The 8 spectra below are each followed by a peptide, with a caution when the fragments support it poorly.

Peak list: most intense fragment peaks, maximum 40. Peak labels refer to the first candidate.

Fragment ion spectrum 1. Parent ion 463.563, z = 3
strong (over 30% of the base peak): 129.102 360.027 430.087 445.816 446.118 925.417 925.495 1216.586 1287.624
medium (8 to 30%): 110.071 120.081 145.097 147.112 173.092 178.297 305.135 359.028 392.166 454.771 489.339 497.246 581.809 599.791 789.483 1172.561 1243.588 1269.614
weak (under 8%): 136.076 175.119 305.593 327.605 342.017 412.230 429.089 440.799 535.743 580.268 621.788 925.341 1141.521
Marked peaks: y1 (147.112); y4 (489.339); y10 (1216.586); y11 (1287.624); b2 (173.092); b11++ (621.788); y1-H2O (129.102); y10-H2O++ (599.791); y11-H2O (1269.614); a2 (145.097); Imm-F (120.081)
Candidates, best first:
  TAAENEFVTLKK + a calcium ion in place of two protons (+37.947 Da) (site open)	outside chance, 35%

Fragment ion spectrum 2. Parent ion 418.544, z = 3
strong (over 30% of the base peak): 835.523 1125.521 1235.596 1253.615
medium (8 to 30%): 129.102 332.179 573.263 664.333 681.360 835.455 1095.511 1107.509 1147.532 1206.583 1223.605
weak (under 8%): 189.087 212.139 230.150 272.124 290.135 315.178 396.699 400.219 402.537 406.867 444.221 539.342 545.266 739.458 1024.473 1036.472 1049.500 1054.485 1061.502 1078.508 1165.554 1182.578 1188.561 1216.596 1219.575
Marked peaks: none made
Candidates, best first: no confident match

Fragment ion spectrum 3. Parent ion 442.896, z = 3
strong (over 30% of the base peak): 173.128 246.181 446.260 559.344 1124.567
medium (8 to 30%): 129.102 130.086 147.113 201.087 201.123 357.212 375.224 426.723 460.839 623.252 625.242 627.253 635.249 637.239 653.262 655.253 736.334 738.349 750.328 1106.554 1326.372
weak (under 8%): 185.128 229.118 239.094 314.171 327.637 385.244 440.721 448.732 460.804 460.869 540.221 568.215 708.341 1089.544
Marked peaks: y1 (147.113); y2 (246.181); y3 (375.224); y4 (446.260); y5 (559.344); b2 (201.123); b5 (568.215); b6 (655.253); y1-H2O (129.102); y1-NH3 (130.086); y3-H2O (357.212); y8-H2O++ (440.721); b6-H2O (637.239); b7-H2O (750.328); a2 (173.128); a5 (540.221); a6 (627.253); internal IA (185.128); internal AE (201.087); internal LD (229.118); internal IAE (314.171); internal SIIA (385.244)
Candidates, best first:
  SLDLDSIIAEVK + an aluminium ion in place of three protons (+23.958 Da) (site open)	probable, 90%

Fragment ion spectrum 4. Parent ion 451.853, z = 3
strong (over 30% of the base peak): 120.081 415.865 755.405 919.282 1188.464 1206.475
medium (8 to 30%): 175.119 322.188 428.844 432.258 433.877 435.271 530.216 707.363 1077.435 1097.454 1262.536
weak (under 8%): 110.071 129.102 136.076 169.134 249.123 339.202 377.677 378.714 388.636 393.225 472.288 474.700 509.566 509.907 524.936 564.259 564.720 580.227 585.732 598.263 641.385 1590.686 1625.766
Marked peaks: y1 (175.119); y2 (322.188); y3 (435.271); y7++ (474.700); y8 (1077.435); y9 (1206.475); b7 (919.282); y8-H2O++ (530.216); y9-H2O (1188.464); a2 (249.123); Imm-F (120.081)
Candidates, best first:
  FEELC[Carbamidomethyl]SDLFR with a calcium ion in place of two protons (+37.947 Da); the site is not settled	probable, 90%

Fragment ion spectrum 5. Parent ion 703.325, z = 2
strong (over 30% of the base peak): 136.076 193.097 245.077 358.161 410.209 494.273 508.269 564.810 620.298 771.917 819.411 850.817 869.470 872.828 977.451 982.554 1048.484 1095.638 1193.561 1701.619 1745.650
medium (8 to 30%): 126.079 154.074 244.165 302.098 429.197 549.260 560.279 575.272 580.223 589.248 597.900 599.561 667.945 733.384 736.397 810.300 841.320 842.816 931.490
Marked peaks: none made
Candidates, best first: no peptide assigned

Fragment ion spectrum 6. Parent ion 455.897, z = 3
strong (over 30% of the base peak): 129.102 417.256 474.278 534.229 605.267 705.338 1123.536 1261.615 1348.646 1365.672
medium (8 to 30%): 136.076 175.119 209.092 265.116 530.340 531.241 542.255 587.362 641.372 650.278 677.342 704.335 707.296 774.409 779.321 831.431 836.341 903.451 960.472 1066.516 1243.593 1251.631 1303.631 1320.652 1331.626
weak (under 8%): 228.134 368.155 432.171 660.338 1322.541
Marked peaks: y1 (175.119); y3 (417.256); y4 (530.340); y6 (774.409); y7 (903.451); y8 (1066.516); y9 (1251.631); b5 (707.296); b6 (836.341); y5-H2O (641.372); precursor (1365.672); Imm-Y (136.076)
Candidates, best first:
  NK[Carbamidomethyl]YEDEINKR	outside chance, 25%
  NKYE[Carbamidomethyl]DEINKR	outside chance, 15%
  [Carbamidomethyl]-NKYEDEINKR	outside chance, 15%
  NKYED[Carbamidomethyl]EINKR	outside chance, 10%
The site of the modification is ambiguous.

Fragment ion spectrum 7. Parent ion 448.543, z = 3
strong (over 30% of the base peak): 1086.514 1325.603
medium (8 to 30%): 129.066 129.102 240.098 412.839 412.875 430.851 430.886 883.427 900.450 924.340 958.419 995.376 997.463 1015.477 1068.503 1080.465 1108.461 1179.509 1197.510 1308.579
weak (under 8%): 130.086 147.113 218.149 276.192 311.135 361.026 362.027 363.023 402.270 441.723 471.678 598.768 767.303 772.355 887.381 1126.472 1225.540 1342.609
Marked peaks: y1 (147.113); y2 (218.149); y4 (402.270); y8 (900.450); y9 (1015.477); y10 (1086.514); b10 (1126.472); b11 (1197.510); y1-H2O (129.102); y1-NH3 (130.086); y8-NH3 (883.427); y8-H2O++ (441.723); y9-H2O (997.463); y10-H2O (1068.503); b2-H2O (240.098); b3-H2O (311.135); b8-H2O (924.340); b9-H2O (995.376); b10-H2O (1108.461); b11-H2O (1179.509)
Candidates, best first:
  EQADFAIEALAK, carrying a calcium ion in place of two protons (+37.947 Da) at an undetermined site	favoured, 65%
  EQADFALEALAK, carrying a calcium ion in place of two protons (+37.947 Da) at an undetermined site	outside chance, 25%
These differ only by I and L, which have the same mass.

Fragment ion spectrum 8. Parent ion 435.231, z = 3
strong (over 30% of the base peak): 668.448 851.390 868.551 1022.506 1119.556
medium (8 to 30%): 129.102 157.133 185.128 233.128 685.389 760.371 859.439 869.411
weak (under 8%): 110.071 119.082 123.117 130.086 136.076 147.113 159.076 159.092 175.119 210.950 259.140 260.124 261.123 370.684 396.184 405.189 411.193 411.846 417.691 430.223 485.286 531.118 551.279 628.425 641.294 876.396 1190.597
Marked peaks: y1 (147.113); y6 (760.371); y7 (859.439); y7++ (430.223); y8 (1022.506); y9 (1119.556); y10 (1190.597); b2 (185.128); y1-H2O (129.102); y1-NH3 (130.086); y9-H2O++ (551.279); a2 (157.133); Imm-H (110.071); Imm-Y (136.076)
Candidates, best first:
  IAPYVAH[Carbamidomethyl]NFSK	favoured, 70%

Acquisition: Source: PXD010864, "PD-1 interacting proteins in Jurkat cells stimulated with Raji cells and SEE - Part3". The sample material stems from Homo sapiens. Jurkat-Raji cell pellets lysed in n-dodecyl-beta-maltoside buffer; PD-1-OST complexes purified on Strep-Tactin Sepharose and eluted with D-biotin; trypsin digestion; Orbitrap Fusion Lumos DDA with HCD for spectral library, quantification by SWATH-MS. Digestion: trypsin. Spectrometer: Orbitrap Fusion Lumos. Note that fragments of known charge are reported as if singly charged.